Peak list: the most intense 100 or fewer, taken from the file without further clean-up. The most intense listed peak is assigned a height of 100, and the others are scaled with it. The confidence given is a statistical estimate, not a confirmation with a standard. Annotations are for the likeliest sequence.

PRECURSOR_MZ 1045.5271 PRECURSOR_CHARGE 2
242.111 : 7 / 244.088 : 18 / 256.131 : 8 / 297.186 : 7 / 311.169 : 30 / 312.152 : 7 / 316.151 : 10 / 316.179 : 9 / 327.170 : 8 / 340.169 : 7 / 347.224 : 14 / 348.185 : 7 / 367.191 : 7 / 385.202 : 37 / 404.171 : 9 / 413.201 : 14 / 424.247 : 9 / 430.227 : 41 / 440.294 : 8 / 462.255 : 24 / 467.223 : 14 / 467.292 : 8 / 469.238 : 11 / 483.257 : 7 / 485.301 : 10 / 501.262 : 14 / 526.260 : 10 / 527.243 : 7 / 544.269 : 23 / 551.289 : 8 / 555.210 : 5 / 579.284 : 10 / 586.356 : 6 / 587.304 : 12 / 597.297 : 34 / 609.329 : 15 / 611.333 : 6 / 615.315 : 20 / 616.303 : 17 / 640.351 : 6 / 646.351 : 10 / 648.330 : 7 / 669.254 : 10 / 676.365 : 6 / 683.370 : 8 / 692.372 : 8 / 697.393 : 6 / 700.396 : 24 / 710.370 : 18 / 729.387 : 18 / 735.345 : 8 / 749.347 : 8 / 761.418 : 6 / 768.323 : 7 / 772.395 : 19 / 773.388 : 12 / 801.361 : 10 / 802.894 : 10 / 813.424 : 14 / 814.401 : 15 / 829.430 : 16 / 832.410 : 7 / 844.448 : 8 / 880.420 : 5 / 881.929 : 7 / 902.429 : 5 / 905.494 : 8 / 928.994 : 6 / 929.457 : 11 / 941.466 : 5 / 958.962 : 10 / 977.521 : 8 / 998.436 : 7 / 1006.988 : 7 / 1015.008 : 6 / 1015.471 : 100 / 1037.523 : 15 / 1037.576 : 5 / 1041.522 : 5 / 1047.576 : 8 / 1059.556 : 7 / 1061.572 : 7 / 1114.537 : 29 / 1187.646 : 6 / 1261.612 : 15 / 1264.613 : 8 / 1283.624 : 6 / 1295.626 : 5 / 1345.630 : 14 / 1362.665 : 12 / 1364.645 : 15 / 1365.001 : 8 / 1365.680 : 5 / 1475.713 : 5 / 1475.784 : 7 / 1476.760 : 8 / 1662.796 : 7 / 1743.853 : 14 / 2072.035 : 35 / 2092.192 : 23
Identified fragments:
y3 347.224
y4 462.255
y5 609.329
y6 772.395
y8 1015.471
y9 1114.537
y10 1261.612
y11 1362.665
y12 1475.713
b4 430.227
b6 544.269
b7 615.315
b9 829.430
b16 1743.853
y8-NH3 998.436
y11-NH3 1345.630
y17-NH3^2 929.457
b3-H2O 311.169
b3-NH3 312.152
b4-NH3 413.201
b5-H2O 469.238
b6-H2O 526.260
b6-NH3 527.243
b7-H2O 597.297
b8-H2O 710.370
internal-DLS 316.151
internal-EYFD 555.210
Possible sequences:
1. NTLTGGALTFVNEYFDLSK: 99%
Modified residues: none | Formula: C95H144N22O31 | Intensity explained: 43% | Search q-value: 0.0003 | From protein: Collagen alpha-5(VI) chain (Col6a5, A6H584) | Residues: 736-754 | Organism: Mus musculus | Residues the ladder does not order: N1-T4, N12-E13, L17-K19

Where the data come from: The sample comes from Mus musculus. Sample conditions: material: sperm from caudal epididymis; time: 8 weeks old; multiplexed genotypes: Tmem232 knockout and wild type. Protease: trypsin. Analysis was carried out on timsTOF Pro. These are deconvoluted peaks, so an ion of higher charge, the precursor included, can appear at its 1+ m/z.